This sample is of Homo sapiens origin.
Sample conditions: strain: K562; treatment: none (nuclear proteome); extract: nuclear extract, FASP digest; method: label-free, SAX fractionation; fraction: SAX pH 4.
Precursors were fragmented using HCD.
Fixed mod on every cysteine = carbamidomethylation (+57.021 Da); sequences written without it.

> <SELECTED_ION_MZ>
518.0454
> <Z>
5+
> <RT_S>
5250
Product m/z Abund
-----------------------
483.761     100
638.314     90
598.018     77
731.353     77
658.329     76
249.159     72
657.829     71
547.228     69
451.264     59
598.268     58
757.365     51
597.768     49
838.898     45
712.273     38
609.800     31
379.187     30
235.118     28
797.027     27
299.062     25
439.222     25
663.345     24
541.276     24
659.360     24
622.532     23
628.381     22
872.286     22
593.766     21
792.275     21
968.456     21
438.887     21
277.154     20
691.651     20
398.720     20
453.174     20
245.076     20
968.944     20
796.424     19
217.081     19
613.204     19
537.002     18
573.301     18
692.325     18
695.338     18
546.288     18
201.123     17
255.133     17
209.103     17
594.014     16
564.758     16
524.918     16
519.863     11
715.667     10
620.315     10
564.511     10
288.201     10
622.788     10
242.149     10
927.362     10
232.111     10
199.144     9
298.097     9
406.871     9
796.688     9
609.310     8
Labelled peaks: b2 (199.144); y2 (288.201); y9³⁺ (406.871); y3 (451.264); internal DEAH (453.174); y7²⁺ (483.761); y8²⁺ (541.276); y9²⁺ (609.800); y10²⁺ (638.314); y5 (663.345); y16³⁺ (691.651); y11²⁺ (731.353); y19³⁺ (796.688); y13²⁺ (838.898); y15²⁺ (968.456)
Candidate sequences:
1. VVDEAHCVSQWGHDFRPDYLR	firm
Formula: C114H164N34O34S
Monoisotopic mass: 2585.1870 Da
Error: +1.4 ppm
Share of listed intensity explained: 30%
Source protein: ATP-dependent DNA helicase Q5 (RECQL5, O94762)
Neutral mass: 2585.191 Da
Stretches of unproven order: D3-A5, C7-V8, S9-Q10, F15-R16, P17-D18, L20-R21